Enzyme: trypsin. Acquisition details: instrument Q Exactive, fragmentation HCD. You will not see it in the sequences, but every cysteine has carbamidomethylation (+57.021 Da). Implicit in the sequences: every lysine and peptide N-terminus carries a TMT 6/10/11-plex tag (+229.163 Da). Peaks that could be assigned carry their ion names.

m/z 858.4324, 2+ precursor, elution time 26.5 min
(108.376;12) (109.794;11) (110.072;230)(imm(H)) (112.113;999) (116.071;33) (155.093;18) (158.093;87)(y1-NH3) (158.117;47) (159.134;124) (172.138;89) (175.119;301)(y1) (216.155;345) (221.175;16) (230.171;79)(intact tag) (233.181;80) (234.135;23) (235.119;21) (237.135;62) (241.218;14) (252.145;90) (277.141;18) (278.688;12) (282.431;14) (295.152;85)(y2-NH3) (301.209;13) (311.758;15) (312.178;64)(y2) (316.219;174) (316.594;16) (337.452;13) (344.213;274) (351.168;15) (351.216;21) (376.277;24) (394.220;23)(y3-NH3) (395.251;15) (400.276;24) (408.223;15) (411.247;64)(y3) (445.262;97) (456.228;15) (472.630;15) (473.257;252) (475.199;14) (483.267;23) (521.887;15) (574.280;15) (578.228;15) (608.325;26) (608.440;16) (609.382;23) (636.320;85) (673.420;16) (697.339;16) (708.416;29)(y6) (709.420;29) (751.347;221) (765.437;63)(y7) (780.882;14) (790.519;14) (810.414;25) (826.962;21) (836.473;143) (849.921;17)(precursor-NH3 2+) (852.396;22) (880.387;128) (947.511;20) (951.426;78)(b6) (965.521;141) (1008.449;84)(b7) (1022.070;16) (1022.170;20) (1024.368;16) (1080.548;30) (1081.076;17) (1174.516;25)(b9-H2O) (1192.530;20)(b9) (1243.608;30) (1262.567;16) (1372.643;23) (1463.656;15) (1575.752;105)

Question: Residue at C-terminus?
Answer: R (arginine).

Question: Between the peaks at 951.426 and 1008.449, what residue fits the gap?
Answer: A difference of 57.023 is observed; it matches glycine (G), residue mass 57.021.

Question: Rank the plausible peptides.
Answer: QEYDEGGPSIVHR (prob. 0.99)

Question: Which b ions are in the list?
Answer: b6, b7 and b9.

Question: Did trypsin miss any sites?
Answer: None present.

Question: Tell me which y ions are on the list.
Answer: y1, y2, y3, y6 and y7.

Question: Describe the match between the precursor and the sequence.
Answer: m/z (calc) = 858.4312; error = +1.5 ppm.